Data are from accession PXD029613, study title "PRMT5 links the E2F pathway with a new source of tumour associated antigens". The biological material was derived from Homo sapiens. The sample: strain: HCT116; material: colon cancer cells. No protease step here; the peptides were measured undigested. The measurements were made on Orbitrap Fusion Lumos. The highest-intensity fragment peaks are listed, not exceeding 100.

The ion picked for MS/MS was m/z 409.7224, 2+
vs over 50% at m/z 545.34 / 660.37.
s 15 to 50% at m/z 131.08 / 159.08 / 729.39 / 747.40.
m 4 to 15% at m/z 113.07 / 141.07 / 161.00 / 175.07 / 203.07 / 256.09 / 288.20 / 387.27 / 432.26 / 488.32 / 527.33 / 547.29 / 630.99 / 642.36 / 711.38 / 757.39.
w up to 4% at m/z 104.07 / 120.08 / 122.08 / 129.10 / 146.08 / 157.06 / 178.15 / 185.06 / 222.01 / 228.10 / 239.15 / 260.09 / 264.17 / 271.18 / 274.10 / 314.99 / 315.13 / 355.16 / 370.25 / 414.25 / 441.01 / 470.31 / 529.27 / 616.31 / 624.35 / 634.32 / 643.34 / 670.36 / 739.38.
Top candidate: ASDGTVRL (95%)
Modified residues: none; Formula: C33H59N11O13; Calculated monoisotopic mass: 817.4294 Da; Precursor error: +1.1 ppm; Bonds covered: 6 of 7; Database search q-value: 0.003; Source protein: Heterogeneous nuclear ribonucleoprotein H3 (HNRNPH3, P31942); Taxon: Homo sapiens; Residues the ladder does not order: R7-L8
Labelled peaks:
ion	m/z
a2	131.08
b2-H2O	141.07
b2	159.08
internal SD-CO	175.07
internal SD-H2O	185.06
internal SD	203.07
b3-H2O	256.09
internal SDG	260.09
y5-H2O^2+	264.17
y2-NH3	271.18
b3	274.10
y2	288.20
y3-NH3	370.25
y3	387.27
internal GTVR	414.25
y4-H2O	470.31
y4	488.32
y5-H2O	527.33
y5	545.34
y6-H2O	642.36
y6-NH3	643.34
y6	660.37
y7-H2O	729.39
y7	747.40